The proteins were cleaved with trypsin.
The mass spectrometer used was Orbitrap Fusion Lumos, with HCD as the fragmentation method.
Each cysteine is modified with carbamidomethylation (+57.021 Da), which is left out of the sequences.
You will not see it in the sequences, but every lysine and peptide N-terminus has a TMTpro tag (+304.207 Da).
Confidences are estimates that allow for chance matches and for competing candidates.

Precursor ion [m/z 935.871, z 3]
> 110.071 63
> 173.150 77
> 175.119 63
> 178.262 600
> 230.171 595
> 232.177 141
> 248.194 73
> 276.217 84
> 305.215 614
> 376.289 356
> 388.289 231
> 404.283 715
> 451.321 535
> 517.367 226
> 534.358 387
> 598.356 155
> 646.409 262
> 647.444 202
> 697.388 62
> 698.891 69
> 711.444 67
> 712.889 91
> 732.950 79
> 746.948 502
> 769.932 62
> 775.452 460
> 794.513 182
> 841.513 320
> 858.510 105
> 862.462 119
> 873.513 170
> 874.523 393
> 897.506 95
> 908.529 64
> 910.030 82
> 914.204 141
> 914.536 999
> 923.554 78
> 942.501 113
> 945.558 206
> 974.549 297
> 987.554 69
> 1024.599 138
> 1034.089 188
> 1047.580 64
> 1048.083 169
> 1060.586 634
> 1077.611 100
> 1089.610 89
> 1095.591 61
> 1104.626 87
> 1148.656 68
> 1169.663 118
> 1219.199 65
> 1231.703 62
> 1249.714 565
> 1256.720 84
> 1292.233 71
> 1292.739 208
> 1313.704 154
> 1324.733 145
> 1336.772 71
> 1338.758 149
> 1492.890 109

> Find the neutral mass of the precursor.
In daltons, 2804.591, from (m/z − 1.00728) × 3.

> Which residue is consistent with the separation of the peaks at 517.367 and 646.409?
The gap comes to 129.042. The residue that fits is glutamate (E), residue mass 129.043.

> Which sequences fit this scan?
{"VLEEVADKPQTEFLM(ox)K": 0.99}

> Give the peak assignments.
914.54 -> p-CH4SO+++, 404.28 -> b(1), 1060.59 -> b(7), 305.22 -> cleaved tag, 1249.71 -> y(8)-CH4SO, 451.32 -> y(1), 746.95 -> b(8)++, 775.45 -> b(4), 874.52 -> b(5), 534.36 -> y(2)-CH4SO, 376.29 -> a(1), 841.51 -> y(9)-CH4SO++, 974.55 -> b(12)++, 646.41 -> b(3), 517.37 -> b(2), 945.56 -> b(6), 647.44 -> y(3)-CH4SO, 794.51 -> y(4)-CH4SO, 873.51 -> y(9)++, 1048.08 -> b(13)++, 598.36 -> y(2), 1313.70 -> y(8), 1024.60 -> y(6)-CH4SO, 1492.89 -> b(8), 858.51 -> y(4), 1104.63 -> b(14)++, 910.03 -> b(11)++, 923.55 -> y(5)-CH4SO, 987.55 -> y(5), 711.44 -> y(3)

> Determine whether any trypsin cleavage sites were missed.
It has none.

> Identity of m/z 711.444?
m/z 711.444 is labelled y(3), which refers to the last 3 residues (LMK), charge 1+.

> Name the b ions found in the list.
b1, b2, b3, b4, b5, b6, b7, b8, b11, b12, b13 and b14.